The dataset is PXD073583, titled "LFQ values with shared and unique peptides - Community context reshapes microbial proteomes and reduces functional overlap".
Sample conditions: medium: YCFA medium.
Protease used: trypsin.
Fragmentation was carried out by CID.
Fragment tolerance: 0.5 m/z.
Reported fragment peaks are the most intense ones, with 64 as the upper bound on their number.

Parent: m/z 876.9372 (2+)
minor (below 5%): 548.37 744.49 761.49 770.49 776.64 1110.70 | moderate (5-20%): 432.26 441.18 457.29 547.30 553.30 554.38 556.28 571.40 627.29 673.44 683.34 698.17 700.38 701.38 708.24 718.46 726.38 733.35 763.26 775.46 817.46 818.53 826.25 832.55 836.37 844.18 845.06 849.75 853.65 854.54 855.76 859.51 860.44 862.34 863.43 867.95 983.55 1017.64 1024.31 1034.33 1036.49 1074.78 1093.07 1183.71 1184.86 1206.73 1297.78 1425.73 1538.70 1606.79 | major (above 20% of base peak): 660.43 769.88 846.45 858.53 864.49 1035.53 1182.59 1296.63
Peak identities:
y4: 432.26
y5: 547.30
y6: 660.43
y7: 775.46
y9: 1035.53
y10: 1182.59
y11: 1296.63
y12: 1425.73
y13: 1538.70
y13++: 769.88
b4: 457.29
b5: 571.40
b6: 718.46
b10: 1206.73
b14: 1606.79
y8-H2O: 854.54
y9-H2O: 1017.64
b5-H2O: 553.30
b5-NH3: 554.38
b6-H2O: 700.38
b7-H2O: 863.43
b7-NH3: 864.49
precursor-H2O++: 867.95
y9 isotope: 1036.49
y10 isotope: 1183.71
y11 isotope: 1297.78
Suggested sequence: TIIENFYPDLDDAVK
Match probability: 99%
Calculated mass: 1751.8618 Da; Error: -1.1 ppm; Share of listed intensity explained: 59%; Source protein: DNA topoisomerase 1 (topA, A0A1M5YUR8); Protein's organism: Butyrivibrio fibrisolvens; Measured neutral mass: 1751.860 Da; Order taken from the database: T1-I2, Y7-P8, D12-V14